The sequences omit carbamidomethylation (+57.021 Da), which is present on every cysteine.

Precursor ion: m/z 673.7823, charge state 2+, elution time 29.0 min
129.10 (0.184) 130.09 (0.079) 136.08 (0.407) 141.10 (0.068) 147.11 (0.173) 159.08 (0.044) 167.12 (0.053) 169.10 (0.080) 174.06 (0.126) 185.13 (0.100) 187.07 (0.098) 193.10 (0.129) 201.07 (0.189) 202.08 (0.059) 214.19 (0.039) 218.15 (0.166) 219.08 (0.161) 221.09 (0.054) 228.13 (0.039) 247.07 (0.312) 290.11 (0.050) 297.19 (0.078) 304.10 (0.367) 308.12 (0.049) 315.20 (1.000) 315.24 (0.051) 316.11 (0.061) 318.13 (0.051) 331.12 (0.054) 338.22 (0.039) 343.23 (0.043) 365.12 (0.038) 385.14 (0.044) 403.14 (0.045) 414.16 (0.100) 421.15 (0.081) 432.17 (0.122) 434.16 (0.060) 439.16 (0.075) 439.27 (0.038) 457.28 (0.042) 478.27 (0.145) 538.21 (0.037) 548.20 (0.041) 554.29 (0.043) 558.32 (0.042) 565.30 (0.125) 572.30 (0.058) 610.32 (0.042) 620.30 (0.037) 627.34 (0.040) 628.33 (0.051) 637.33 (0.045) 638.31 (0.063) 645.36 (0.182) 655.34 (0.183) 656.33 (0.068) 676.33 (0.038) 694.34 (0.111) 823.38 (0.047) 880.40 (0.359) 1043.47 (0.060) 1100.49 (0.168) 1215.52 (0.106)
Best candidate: MDGYGEESYPAK [firm]
Elemental formula: C58H83N13O22S; Mass error: +0.3 ppm; Bonds covered: 11 of 11; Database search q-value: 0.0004; Protein match: Tyrosine-protein phosphatase non-receptor type 21 (PTPN21, Q16825); Protein's organism: Homo sapiens; Neutral mass: 1345.550 Da; Order taken from the database: none
Matched peaks: 129.10 [y(1)-H2O+], 130.09 [y(1)-NH3+], 136.08 [imm. Y], 141.10 [internal PA-CO], 147.11 [y(1)+], 159.08 [internal GE-CO], 169.10 [internal PA], 187.07 [internal GE], 193.10 [internal GY-CO], 218.15 [y(2)+], 219.08 [a(2)+], 221.09 [internal GY], 247.07 [b(2)+], 297.19 [y(3)-H2O+], 304.10 [b(3)+], 315.20 [y(3)+], 316.11 [internal GEE], 403.14 [internal GEES], 478.27 [y(4)+], 565.30 [y(5)+], 676.33 [y(6)-H2O+], 694.34 [y(6)+], 823.38 [y(7)+], 880.40 [y(8)+], 1043.47 [y(9)+], 1100.49 [y(10)+], 1215.52 [y(11)+]

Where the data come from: For digestion, trypsin was used. Acquisition was done on Orbitrap Fusion.